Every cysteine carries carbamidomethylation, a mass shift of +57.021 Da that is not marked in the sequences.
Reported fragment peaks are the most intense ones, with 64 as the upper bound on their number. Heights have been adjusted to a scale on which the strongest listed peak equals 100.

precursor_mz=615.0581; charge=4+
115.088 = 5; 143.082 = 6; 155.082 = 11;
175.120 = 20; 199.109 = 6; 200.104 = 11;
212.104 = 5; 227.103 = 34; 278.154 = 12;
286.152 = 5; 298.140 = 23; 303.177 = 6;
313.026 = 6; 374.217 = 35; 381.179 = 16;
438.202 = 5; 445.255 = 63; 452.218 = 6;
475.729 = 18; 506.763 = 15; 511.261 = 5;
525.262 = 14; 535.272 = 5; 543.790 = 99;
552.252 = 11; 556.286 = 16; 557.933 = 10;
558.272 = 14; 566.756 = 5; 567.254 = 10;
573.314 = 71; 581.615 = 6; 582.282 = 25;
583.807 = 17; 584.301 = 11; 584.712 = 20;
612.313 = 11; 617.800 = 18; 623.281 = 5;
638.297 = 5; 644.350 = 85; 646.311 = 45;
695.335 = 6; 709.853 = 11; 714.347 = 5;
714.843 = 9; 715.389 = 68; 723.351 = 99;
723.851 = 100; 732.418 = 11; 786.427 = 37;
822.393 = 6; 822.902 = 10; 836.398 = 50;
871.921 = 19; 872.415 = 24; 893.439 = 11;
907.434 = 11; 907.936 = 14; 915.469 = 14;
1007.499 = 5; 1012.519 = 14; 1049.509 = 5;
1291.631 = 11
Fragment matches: 115.09 -> internal-AA-CO, 143.08 -> internal-AA, 155.08 -> internal-GP, 175.12 -> y1, 199.11 -> internal-PE-CO, 200.10 -> internal-QA, 212.10 -> internal-GPG, 227.10 -> internal-PE, 286.15 -> y2-NH3, 298.14 -> internal-PEA, 303.18 -> y2, 374.22 -> y3, 381.18 -> internal-PGPE, 445.26 -> y4, 452.22 -> internal-PGPEA, 475.73 -> b9²⁺, 506.76 -> y10²⁺, 525.26 -> b10²⁺, 535.27 -> y11²⁺, 556.29 -> y5-NH3, 557.93 -> b18³⁺, 558.27 -> b18³⁺ iso1, 573.31 -> y5, 581.62 -> b19³⁺, 582.28 -> b12²⁺, 583.81 -> y12²⁺, 612.31 -> y13²⁺, 617.80 -> b13²⁺, 644.35 -> y6, 646.31 -> b14²⁺, 695.34 -> b23³⁺, 714.35 -> b16-H2O²⁺, 714.84 -> b16-NH3²⁺, 715.39 -> y7, 723.35 -> b16²⁺, 723.85 -> b16²⁺ iso1, 786.43 -> y8, 822.39 -> b7, 836.40 -> b18²⁺, 871.92 -> b19²⁺, 872.42 -> b19²⁺ iso1, 893.44 -> b8, 907.43 -> b20²⁺, 907.94 -> b20²⁺ iso1, 915.47 -> y9, 1012.52 -> y10, 1049.51 -> b10, 1291.63 -> b14
Call: KHEGQNQAGVGGAGPGPEAAAQAAQR
Probability: 0.99
Theoretical neutral mass: 2456.1905 Da
Intensity explained: 83%
Cleavages seen: 18 of 25
Source protein: Serine/threonine-protein kinase H2 (PSKH2, Q96QS6)
Position in protein: 20-45
Observed mass: 2456.203 Da

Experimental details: Organism: Homo sapiens. Note that fragmentation was by HCD.